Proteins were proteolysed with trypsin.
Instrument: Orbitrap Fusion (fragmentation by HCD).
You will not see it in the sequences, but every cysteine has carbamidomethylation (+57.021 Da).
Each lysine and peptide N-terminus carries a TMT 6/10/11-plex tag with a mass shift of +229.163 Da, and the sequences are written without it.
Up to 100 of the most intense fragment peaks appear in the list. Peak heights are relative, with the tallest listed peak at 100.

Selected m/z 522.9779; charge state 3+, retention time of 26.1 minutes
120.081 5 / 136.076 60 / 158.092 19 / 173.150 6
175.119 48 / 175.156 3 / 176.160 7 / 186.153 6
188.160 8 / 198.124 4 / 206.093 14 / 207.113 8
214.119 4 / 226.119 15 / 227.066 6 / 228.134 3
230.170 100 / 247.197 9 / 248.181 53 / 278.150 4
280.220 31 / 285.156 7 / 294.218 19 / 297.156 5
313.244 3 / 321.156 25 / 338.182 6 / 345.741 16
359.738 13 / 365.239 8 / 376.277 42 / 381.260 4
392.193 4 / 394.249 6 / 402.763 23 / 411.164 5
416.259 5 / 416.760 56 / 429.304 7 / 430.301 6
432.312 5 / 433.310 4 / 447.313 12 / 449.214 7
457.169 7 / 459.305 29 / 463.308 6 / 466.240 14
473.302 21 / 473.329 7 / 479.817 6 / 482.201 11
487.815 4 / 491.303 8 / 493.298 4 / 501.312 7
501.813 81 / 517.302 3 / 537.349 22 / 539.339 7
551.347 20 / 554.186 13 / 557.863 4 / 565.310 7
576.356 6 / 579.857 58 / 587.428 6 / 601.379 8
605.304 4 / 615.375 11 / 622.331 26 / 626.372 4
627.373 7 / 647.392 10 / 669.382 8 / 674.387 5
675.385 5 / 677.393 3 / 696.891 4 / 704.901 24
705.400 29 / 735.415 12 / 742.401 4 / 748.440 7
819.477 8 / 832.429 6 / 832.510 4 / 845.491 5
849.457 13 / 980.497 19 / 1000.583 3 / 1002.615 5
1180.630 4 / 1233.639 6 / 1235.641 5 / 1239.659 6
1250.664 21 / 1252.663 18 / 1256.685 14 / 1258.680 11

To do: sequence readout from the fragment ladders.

The uncharged mass of the precursor at m/z 522.9779 (3+) is 1565.912 Da.

Take water plus a proton (19.018) as the start and read the y series from the C-terminus:
y1 175.119: +156.101 = R
y2 338.182: +163.063 = Y
y? 466.240: +128.058 = a gap, perhaps Q, or A + G
y? 565.310: +99.070 = V
y? 622.331: +57.021 = G
y? 735.415: +113.084 = L/I
y? 849.457: +114.042 = N
y? 980.497: +131.040 = M
Step from the last y ion to MH+: 586.42 = K(+229.16) with the terminal +229.16

Start at 1.007 (a proton) and follow the b series from the N-terminus:
b1 587.428: +586.421 = K(+229.16) with the terminal +229.16
b3 832.510: +245.082 = a gap, perhaps M + N
b5 1002.615: +170.105 = a gap, perhaps A + V, or G + L/I

Reading, N- to C-terminus: KMNLGV(128.058 Da)YR (unresolved stretches are given as masses). Each L may be isoleucine.

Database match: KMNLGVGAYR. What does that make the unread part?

GA weighs 128.059, for the gap of 128.058.
Peptide mass: 1565.912 Da (calculated).

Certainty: 99%
What each peak is: 175.12 is y1; 338.18 is y2; 466.24 is y4; 565.31 is y5; 622.33 is y6; 735.42 is y7; 849.46 is y8; 980.50 is y9; 587.43 is b1; 294.22 is b1 2+; 359.74 is b2 2+; 832.51 is b3; 416.76 is b3 2+; 473.30 is b4 2+; 1002.62 is b5; 501.81 is b5 2+; 551.35 is b6 2+; 579.86 is b7 2+; 615.38 is b8 2+; 158.09 is y1-NH3; 321.16 is y2-NH3; 392.19 is y3-NH3; 449.21 is y4-NH3; 605.30 is y6-NH3; 832.43 is y8-NH3; 493.30 is b5-NH3 2+; 517.30 is parent-NH3 3+; 214.12 is internal GVG; 228.13 is internal NL; 285.16 is internal NLG; 136.08 is Y immonium; 230.17 is tag ion